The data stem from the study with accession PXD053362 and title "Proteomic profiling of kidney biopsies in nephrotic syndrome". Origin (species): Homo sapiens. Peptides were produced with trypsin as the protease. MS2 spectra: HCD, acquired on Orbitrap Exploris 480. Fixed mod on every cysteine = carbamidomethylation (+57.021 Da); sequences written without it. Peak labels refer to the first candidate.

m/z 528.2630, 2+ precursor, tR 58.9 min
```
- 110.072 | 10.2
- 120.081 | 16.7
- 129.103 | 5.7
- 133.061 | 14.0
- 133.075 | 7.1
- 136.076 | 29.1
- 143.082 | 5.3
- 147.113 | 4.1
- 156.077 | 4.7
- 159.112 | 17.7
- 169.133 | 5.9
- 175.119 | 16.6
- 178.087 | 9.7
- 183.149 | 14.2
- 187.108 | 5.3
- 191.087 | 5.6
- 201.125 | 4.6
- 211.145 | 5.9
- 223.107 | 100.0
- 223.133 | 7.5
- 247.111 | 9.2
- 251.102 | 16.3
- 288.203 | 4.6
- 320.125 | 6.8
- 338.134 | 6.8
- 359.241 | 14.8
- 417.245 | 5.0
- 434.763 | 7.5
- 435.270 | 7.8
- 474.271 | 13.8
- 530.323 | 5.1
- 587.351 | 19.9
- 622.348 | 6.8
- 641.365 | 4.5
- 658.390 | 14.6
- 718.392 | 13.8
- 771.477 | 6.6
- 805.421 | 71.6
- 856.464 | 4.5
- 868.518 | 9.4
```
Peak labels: 136.076 immonium Y; 175.119 y1; 223.107 a2; 251.102 b2; 288.203 y2; 320.125 b3-H2O; 338.134 b3; 359.241 y3; 474.271 y4; 587.351 y5; 718.392 y6; 805.421 y7
Candidate peptides:
  SYSMLDAIR	0.99
Mods: none | Molecular formula: C45H74N12O15S | Calculated mass: 1054.5117 Da | Cleavages seen: 7 of 8 | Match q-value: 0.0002 | From protein: Guanine deaminase (GDA, Q9Y2T3) | Taxon: Homo sapiens | Neutral mass: 1054.511 Da | Cleavage: one end was not made by the enzyme | Residues whose order the peaks leave open: S1-Y2